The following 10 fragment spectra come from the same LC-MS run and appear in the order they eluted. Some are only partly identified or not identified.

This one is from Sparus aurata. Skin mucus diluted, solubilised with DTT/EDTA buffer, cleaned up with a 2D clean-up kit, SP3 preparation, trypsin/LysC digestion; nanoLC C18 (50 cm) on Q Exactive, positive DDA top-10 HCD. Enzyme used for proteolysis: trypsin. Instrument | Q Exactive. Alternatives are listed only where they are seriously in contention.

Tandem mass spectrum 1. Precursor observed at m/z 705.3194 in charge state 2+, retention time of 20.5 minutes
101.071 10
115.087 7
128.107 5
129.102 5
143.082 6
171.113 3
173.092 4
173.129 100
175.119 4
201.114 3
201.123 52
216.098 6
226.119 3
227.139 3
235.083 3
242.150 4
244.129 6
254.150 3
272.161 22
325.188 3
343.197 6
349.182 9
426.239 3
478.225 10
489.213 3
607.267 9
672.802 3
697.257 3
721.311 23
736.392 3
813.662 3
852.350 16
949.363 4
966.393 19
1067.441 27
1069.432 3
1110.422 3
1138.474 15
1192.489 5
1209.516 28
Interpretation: TVAATNMNEESSR
Est. probability: 0.99
Explained peaks:
| m/z | ion |
|---|---|
| 175.12 | y1 |
| 349.18 | y3 |
| 478.23 | y4 |
| 607.27 | y5 |
| 721.31 | y6 |
| 852.35 | y7 |
| 966.39 | y8 |
| 1067.44 | y9 |
| 1138.47 | y10 |
| 1209.52 | y11 |
| 201.12 | b2 |
| 272.16 | b3 |
| 343.20 | b4 |
| 949.36 | y8-NH3 |
| 1192.49 | y11-NH3 |
| 254.15 | b3-H2O |
| 325.19 | b4-H2O |
| 426.24 | b5-H2O |
| 173.13 | a2 |
| 115.09 | int AA-CO |
| 143.08 | int AA |
| 171.11 | int VA |
| 173.09 | int AT |
| 216.10 | int TN |
| 226.12 | int AAT-H2O |
| 242.15 | int VAA |
| 244.13 | int AAT |

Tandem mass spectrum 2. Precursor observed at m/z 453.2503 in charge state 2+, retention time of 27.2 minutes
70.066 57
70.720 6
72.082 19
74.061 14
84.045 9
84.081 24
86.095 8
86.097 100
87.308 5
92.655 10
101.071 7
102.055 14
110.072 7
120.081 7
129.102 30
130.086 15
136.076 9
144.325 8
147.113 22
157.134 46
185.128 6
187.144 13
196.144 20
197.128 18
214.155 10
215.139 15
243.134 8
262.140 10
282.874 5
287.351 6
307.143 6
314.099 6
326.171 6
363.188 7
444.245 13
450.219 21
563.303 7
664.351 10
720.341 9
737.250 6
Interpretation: QLTLSTDK
Est. probability: 0.99
Explained peaks:
| m/z | ion |
|---|---|
| 147.11 | y1 |
| 262.14 | y2 |
| 363.19 | y3 |
| 450.22 | y4 |
| 563.30 | y5 |
| 664.35 | y6 |
| 129.10 | y1-H2O |
| 130.09 | y1-NH3 |
| 326.17 | b3-NH3 |
| 101.07 | a1 |
| 214.16 | a2 |
| 444.25 | precursor-H2O^2 |
| 74.06 | Imm-T |
| 84.05 | Imm-Q-NH3 |
| 84.08 | Imm-K-NH3 |
| 86.10 | Imm-L/I |

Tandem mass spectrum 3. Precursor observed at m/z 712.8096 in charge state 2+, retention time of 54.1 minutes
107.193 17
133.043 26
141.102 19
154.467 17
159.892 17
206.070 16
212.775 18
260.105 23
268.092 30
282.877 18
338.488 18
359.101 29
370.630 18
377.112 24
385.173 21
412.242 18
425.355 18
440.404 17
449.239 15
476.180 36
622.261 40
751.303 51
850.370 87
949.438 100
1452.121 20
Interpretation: DTC[Carbamidomethyl]VVVEMDNSR
Est. probability: 0.90
Explained peaks:
| m/z | ion |
|---|---|
| 622.26 | y5 |
| 751.30 | y6 |
| 850.37 | y7 |
| 949.44 | y8 |
| 377.11 | b3 |
| 476.18 | b4 |
| 359.10 | b3-H2O |
| 260.11 | int C[Carbamidomethyl]V |
| 133.04 | Imm-C(cam) |

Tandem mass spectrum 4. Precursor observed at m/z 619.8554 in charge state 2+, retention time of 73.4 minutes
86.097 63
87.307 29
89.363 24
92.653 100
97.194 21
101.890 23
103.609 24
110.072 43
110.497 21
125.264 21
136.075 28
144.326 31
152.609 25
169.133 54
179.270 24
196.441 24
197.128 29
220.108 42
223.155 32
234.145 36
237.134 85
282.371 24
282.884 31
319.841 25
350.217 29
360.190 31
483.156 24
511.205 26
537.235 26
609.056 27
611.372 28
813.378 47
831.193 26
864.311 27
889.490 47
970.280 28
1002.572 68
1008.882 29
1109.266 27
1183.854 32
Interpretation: VHIGQVIMSVR
Est. probability: 0.60
Competing matches: another sequence or form - 0.40
Explained peaks:
| m/z | ion |
|---|---|
| 889.49 | y8 |
| 1002.57 | y9 |
| 237.13 | b2 |
| 350.22 | b3 |
| 86.10 | Imm-L/I |
| 110.07 | Imm-H |

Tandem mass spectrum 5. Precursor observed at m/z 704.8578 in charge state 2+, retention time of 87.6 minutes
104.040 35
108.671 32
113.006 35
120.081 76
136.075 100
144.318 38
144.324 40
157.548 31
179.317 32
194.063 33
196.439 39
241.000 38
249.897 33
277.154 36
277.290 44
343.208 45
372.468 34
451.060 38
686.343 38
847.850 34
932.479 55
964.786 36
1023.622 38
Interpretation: IYAEFVEVDAPR
Est. probability: 0.90
Explained peaks:
| m/z | ion |
|---|---|
| 343.21 | y3 |
| 686.34 | y6 |
| 932.48 | y8 |
| 277.15 | b2 |
| 120.08 | Imm-F |
| 136.08 | Imm-Y |

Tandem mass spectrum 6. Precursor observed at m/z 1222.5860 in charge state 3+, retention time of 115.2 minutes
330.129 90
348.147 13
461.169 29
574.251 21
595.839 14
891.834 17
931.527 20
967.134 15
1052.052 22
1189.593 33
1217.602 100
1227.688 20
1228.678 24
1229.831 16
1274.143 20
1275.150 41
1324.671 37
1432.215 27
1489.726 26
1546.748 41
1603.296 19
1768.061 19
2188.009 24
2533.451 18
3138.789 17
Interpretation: DDVMLNDSQTLGNC[Carbamidomethyl]GFTNQTARPQAPATVGLAFR
Est. probability: 0.90
Explained peaks:
| m/z | ion |
|---|---|
| 931.53 | y9 |
| 1227.69 | y12 |
| 1052.05 | y20^2 |
| 1217.60 | y23^2 |
| 1274.14 | y24^2 |
| 1324.67 | y25^2 |
| 1432.22 | y27^2 |
| 1489.73 | y28^2 |
| 1546.75 | y29^2 |
| 1603.30 | y30^2 |
| 330.13 | b3 |
| 461.17 | b4 |
| 574.25 | b5 |

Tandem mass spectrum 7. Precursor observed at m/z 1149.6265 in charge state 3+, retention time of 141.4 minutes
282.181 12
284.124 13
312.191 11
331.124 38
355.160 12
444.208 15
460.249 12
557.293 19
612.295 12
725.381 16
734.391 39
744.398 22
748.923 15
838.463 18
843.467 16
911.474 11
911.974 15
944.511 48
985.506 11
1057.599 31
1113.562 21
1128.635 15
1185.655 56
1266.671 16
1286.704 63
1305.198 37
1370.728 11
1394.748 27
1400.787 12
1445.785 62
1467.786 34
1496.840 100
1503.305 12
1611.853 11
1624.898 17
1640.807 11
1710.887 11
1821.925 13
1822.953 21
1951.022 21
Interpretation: ILSQDPALPNDRLFEIQPITGAITVNAVGLDR
Est. probability: 0.90
Explained peaks:
| m/z | ion |
|---|---|
| 460.25 | y4 |
| 744.40 | y7 |
| 843.47 | y8 |
| 944.51 | y9 |
| 1057.60 | y10 |
| 1128.64 | y11 |
| 1185.66 | y12 |
| 1286.70 | y13 |
| 1496.84 | y15 |
| 748.92 | y15^2 |
| 1624.90 | y16 |
| 1305.20 | y24^2 |
| 1445.79 | y27^2 |
| 1503.31 | y28^2 |
| 557.29 | b5 |
| 725.38 | b7 |
| 838.46 | b8 |
| 1822.95 | b16 |
| 1951.02 | b17 |
| 282.18 | int PAL |
| 284.12 | int DPA |
| 312.19 | int PIT |
| 331.12 | int SQD |
| 444.21 | int LSQD |

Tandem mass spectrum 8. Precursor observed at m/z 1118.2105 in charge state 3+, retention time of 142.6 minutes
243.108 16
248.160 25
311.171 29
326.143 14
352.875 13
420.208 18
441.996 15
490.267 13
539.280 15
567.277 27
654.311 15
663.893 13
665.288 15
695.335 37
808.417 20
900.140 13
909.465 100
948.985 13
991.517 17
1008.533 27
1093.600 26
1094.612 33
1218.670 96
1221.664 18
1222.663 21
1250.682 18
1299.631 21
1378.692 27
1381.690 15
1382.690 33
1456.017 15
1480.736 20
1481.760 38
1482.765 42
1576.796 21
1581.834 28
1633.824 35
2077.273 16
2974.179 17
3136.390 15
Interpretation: DIQNTQC[Carbamidomethyl]LLNVEYQGPTC[Carbamidomethyl]PLVTIQFGDTK
Est. probability: 0.90
Explained peaks:
| m/z | ion |
|---|---|
| 248.16 | y2 |
| 420.21 | y4 |
| 567.28 | y5 |
| 695.34 | y6 |
| 808.42 | y7 |
| 909.47 | y8 |
| 1008.53 | y9 |
| 1218.67 | y11 |
| 1378.69 | y12 |
| 1576.80 | y14 |
| 1633.82 | y15 |
| 1299.63 | b11 |
| 243.11 | int QN |
| 490.27 | int TIQF |

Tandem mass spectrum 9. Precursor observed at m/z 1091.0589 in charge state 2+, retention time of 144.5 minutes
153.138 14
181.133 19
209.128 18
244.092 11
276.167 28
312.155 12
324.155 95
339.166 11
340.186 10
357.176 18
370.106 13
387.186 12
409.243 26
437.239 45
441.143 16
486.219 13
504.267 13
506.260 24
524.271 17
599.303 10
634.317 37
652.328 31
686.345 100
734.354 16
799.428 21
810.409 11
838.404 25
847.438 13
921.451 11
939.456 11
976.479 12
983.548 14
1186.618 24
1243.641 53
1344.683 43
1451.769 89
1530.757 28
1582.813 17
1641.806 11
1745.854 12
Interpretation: ELNELMPELEAILPPTDTR
Est. probability: 0.90
Explained peaks:
| m/z | ion |
|---|---|
| 276.17 | y2 |
| 686.35 | y6 |
| 799.43 | y7 |
| 983.55 | y9 |
| 1451.77 | y13 |
| 1582.81 | y14 |
| 357.18 | b3 |
| 486.22 | b4 |
| 599.30 | b5 |
| 339.17 | b3-H2O |
| 340.19 | int PEL |
| 409.24 | int LPPT |

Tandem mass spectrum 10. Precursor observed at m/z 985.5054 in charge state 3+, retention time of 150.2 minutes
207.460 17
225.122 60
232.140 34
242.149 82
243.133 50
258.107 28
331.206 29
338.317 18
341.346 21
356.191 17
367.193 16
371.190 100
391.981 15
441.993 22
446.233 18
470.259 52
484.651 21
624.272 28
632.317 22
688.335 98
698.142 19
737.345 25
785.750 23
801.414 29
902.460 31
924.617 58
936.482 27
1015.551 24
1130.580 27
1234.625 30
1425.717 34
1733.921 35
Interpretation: [Acetyl]-SIQVQPSNPNNPIVFFDITIGGQDVGR
Est. probability: 0.90
Explained peaks:
| m/z | ion |
|---|---|
| 232.14 | y2 |
| 331.21 | y3 |
| 446.23 | y4 |
| 688.34 | y7 |
| 801.41 | y8 |
| 902.46 | y9 |
| 1015.55 | y10 |
| 1130.58 | y11 |
| 1733.92 | y16 |
| 243.13 | b2 |
| 371.19 | b3 |
| 470.26 | b4 |
| 1234.63 | y23-NH3^2 |
| 225.12 | b2-H2O |
| 242.15 | int IQ |
| 356.19 | int QVQ |
| 624.27 | int PSNPNN |